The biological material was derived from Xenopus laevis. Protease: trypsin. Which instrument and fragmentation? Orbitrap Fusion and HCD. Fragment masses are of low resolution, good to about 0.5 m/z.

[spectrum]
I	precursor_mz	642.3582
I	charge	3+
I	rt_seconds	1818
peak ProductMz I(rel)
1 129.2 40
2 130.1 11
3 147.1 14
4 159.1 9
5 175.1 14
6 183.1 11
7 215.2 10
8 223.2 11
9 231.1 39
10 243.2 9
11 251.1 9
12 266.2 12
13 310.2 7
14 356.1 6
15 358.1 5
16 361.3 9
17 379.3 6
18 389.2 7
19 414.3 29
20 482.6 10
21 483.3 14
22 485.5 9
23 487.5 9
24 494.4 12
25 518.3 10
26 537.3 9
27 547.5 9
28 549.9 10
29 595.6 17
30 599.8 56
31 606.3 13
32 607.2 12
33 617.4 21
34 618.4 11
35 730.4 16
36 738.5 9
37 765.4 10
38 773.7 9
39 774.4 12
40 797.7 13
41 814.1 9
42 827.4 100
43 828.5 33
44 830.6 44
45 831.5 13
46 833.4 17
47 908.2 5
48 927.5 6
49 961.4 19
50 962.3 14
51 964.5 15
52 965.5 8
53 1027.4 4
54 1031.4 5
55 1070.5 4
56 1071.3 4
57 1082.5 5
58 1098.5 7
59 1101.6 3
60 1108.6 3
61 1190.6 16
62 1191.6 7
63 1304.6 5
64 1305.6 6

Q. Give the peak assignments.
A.
  175.1 y1 +R
  389.2 y3 +TL
  518.3 y4 +E
  617.4 y5 +V
  730.4 y6 +I
  827.4 y7 +P
  414.3 y7^2
  964.5 y8 +H
  482.6 y8^2
  547.5 y9^2 +E
  1190.6 y10 +P
  1304.6 y11 +N
  774.4 y13^2 +EI
  830.6 y14^2 +L
  599.8 y15^3 +H
  266.2 b2 +KH
  379.3 b3 +L
  961.4 b8
  1098.5 b9 +H
  549.9 b9^2
  1070.5 a9
  618.4 y5 M+1
  828.5 y7 M+1
  962.3 b8 M+1
  965.5 y8 M+1
  1191.6 y10 M+1

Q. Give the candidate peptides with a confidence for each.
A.
- KHLEINPEHPIVETLR (confident)